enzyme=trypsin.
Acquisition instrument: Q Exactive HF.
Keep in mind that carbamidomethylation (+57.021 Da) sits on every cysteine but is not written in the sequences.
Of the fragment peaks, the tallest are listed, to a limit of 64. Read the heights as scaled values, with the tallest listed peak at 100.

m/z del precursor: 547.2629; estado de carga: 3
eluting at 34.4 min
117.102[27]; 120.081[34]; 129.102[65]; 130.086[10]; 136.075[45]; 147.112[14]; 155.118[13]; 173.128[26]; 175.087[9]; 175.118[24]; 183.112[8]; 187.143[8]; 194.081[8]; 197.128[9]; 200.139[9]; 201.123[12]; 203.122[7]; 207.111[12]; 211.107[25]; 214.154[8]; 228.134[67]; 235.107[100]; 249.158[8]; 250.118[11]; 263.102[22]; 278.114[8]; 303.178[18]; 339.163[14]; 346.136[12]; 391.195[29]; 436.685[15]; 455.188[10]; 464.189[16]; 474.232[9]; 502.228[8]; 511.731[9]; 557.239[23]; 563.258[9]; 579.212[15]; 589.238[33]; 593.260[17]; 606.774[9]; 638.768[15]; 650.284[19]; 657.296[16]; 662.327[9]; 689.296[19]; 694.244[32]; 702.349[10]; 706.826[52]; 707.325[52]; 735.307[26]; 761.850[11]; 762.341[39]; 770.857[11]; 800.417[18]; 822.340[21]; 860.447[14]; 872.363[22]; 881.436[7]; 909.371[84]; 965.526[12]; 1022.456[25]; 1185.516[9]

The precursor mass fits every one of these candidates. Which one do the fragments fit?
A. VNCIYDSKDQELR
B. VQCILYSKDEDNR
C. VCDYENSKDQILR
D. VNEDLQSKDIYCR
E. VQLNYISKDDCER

E, VQLNYISKDDCER.

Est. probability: 99%
Labelled peaks:
  175.12 y1 +R
  464.19 y3 +CE
  579.21 y4 +D
  694.24 y5 +D
  822.34 y6 +K
  909.37 y7 +S
  455.19 y7++
  1022.46 y8 +I
  511.73 y8++
  1185.52 y9 +Y
  593.26 y9++
  650.28 y10++ +N
  706.83 y11++ +L
  770.86 y12++ +Q
  228.13 b2 +VQ
  761.85 y12-H2O++
  762.34 y12-NH3++
  211.11 b2-NH3
  200.14 a2
  173.13 internal IS-CO
  183.11 internal IS-H2O
  201.12 internal IS
  250.12 internal NY-CO
  278.11 internal NY
  391.20 internal LNY
  136.08 Imm-Y
  707.33 y11++ isotope